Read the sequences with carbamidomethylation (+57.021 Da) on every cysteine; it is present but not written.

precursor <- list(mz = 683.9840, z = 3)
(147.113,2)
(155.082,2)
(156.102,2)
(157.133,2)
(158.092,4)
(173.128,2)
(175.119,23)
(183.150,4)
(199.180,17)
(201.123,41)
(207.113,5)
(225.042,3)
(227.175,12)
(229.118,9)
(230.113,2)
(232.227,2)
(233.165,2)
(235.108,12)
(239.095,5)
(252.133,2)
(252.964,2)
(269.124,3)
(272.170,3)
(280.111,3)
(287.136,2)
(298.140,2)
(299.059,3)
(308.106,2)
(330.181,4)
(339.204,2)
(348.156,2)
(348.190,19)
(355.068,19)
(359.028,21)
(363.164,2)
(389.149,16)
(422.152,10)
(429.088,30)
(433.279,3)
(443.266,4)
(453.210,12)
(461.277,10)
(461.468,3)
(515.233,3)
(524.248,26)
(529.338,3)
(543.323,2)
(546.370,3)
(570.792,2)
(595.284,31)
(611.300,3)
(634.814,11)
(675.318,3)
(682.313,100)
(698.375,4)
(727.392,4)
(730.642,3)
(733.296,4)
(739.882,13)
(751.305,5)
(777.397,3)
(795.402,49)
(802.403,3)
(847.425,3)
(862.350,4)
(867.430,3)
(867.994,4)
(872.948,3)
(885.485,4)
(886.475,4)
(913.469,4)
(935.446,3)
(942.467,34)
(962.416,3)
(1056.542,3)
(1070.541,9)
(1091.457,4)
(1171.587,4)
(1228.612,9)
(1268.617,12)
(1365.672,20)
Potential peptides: {"DICFNTAGTQFLSAAYDR": "near certain"}
Modifications: only the fixed ones; Explained intensity: 62%; Source protein: Pre-mRNA-processing factor 17 (CDC40, O60508); Position in protein: 337-354; Taxon: Homo sapiens; Neutral mass: 2048.930 Da; Order not fixed by the main ion series: D1-I2, F4-T6, Y16-D17
Labelled peaks: 175.12: y1 +R; 453.21: y3 +YD; 524.25: y4 +A; 595.28: y5 +A; 298.14: y5^2; 682.31: y6 +S; 795.40: y7 +L; 942.47: y8 +F; 1070.54: y9 +Q; 1171.59: y10 +T; 1228.61: y11 +G; 229.12: b2 +DI; 389.15: b3 +C; 751.31: b6 +FNT; 158.09: y1-NH3; 777.40: y7-H2O; 733.30: b6-H2O; 862.35: b8-NH3; 962.42: b9-H2O; 1091.46: b10-NH3; 201.12: a2; 207.11: int AY-CO; 230.11: int TQ; 235.11: int AY; 269.12: int NTA-H2O; 280.11: int CF-CO; 287.14: int NTA; 308.11: int CF; 330.18: int FLS-H2O; 348.19: int FLS; 363.16: int FNT; 422.15: int CFN
Likely also present: IISFLLPPDESLHSLQSR [z=3] - 227.18: b2; 461.28: b4; 1056.54: y9; 1268.62: y11; 1365.67: y12

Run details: This one is from Homo sapiens. Protein interactome samples (immunoprecipitation and other strategies) from HEK293T cells, digested and analysed by LC-MS/MS on a Q Exactive. Sample conditions: strain: HEK293T; material: cells. Proteins were cut into peptides with trypsin. Fragmentation was carried out by HCD.